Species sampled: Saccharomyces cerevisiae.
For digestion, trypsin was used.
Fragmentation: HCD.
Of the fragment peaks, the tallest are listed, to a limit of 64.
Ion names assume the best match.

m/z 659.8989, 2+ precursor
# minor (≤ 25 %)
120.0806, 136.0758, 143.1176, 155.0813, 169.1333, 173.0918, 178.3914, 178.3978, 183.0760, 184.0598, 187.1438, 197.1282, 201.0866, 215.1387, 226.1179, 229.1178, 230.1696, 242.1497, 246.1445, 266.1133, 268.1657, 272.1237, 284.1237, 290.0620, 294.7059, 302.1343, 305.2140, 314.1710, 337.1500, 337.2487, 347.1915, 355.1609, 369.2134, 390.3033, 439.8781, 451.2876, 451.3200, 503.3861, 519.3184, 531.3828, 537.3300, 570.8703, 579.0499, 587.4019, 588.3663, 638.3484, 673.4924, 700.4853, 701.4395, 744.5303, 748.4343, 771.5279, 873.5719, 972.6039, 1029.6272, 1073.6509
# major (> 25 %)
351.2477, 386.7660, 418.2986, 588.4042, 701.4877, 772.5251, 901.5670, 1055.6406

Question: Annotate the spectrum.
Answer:
| m/z | ion |
|---|---|
| 246.1445 | y2 |
| 347.1915 | y3 |
| 418.2986 | b1 |
| 531.3828 | b2 |
| 588.4042 | b3 |
| 701.4877 | b4 |
| 772.5251 | b5 |
| 901.5670 | b6 |
| 972.6039 | b7 |
| 1073.6509 | b8 |
| 229.1178 | y2-NH3 |
| 1055.6406 | b8-H2O |
| 390.3033 | a1 |
| 503.3861 | a2 |
| 673.4924 | a4 |
| 744.5303 | a5 |
| 873.5719 | a6 |
| 155.0813 | AT-H2O internal |
| 173.0918 | AT internal |
| 183.0760 | AE-H2O internal |
| 187.1438 | TL-CO internal |
| 197.1282 | TL-H2O internal |
| 201.0866 | AE internal |
| 215.1387 | TL internal |
| 242.1497 | GIA internal |
| 272.1237 | AEA internal |
| 284.1237 | EAT-H2O internal |
| 302.1343 | EAT internal |
| 314.1710 | IAE internal |
| 305.2140 | whole tag |

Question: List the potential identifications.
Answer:
1. (+304.21)-LIGIAEATLN - 0.99

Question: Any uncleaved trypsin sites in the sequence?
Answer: Count: 0.